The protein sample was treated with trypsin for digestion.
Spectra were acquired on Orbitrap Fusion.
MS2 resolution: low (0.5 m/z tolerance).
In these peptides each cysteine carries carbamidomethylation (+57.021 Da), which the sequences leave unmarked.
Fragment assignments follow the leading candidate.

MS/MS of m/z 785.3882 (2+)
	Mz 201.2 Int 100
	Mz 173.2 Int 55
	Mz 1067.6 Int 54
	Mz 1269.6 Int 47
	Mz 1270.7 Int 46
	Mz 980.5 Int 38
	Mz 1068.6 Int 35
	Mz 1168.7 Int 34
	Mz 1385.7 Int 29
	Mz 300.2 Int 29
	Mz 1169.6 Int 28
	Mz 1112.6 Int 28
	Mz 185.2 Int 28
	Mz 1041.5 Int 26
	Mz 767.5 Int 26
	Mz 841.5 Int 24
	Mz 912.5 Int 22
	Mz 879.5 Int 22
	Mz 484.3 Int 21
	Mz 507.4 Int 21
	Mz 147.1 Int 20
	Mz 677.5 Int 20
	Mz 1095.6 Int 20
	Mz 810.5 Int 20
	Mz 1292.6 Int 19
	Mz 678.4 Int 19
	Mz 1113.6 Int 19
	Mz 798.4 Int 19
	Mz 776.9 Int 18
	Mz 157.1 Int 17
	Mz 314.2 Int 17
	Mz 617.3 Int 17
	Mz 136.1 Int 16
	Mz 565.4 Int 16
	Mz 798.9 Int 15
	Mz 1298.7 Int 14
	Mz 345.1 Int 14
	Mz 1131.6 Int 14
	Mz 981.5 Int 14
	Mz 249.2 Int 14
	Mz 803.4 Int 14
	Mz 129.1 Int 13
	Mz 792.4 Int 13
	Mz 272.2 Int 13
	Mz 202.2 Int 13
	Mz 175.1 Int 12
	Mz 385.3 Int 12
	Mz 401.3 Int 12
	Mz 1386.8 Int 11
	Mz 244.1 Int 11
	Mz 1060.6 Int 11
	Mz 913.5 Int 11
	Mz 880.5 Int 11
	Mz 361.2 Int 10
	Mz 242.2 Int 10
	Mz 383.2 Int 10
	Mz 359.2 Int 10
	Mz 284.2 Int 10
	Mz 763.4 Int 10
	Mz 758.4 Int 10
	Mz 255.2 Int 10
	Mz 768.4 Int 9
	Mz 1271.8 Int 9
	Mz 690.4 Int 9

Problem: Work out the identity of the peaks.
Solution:
y1 +K 147.1
y5 565.4
y6 +I 678.4
y7 +Y 841.5
y8 +A 912.5
y9 +E 1041.5
y10 +A 1112.6
y12 +GE 1298.7
y13 +S 1385.7
b2 +IA 185.2
b3 +S 272.2
y1-H2O 129.1
y10-NH3 1095.6
a2 157.1
a3 or y2-H2O 244.1
imm. Y 136.1
y8 iso1 913.5
y10 iso1 1113.6
y13 iso1 1386.8

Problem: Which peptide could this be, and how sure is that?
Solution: IASGEAEAYITTTDK
Est. probability: 0.95
Competing matches: IASEGAEAYITTTDK (prob. 0.05)
The order of two neighbouring residues is in doubt.